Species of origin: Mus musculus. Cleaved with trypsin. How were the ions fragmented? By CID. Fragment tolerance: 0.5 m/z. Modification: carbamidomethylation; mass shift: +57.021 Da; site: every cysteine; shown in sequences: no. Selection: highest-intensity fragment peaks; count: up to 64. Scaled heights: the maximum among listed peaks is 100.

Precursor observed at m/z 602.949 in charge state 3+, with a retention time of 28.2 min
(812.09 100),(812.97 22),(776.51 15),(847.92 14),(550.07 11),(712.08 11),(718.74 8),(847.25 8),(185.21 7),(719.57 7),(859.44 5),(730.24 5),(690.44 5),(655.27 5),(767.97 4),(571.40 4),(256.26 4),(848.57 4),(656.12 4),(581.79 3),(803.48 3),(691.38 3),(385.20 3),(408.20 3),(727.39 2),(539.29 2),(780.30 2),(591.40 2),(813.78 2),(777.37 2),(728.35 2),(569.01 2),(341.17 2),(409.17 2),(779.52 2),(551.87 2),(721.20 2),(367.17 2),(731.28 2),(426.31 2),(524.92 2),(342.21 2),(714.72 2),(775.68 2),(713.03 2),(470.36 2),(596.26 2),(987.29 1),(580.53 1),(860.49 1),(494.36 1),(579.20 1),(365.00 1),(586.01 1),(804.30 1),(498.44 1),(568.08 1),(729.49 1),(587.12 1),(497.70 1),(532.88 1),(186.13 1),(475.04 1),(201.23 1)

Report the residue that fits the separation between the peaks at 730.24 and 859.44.
That is a gap of 129.20, so it matches glutamate (E) (residue mass 129.04).

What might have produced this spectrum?
LAAELNHAQESM(+15.99)EGYK
Assignment confidence: 99%
Other candidates: none

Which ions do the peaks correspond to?
185.21 [b2] | 256.26 [b3] | 385.20 [b4] | 539.29 [b10++] | 655.27 [y11++] | 712.08 [y12++ or b13-H2O++] | 730.24 [y6] | 731.28 [y6 iso1] | 776.51 [y13++] | 812.09 [y14++] | 859.44 [y7] | 860.49 [y7 iso1]

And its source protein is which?
Keratin, type II cuticular Hb1 (Krt81, Q9ERE2), residues 176 to 191 (shared; other genes: 2).

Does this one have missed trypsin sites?
No missed cleavages.

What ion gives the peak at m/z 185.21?
Peak at m/z 185.21, assigned b2: the first 2 residues (LA), charge 1+.

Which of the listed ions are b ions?
b2, b3, b4 and b10.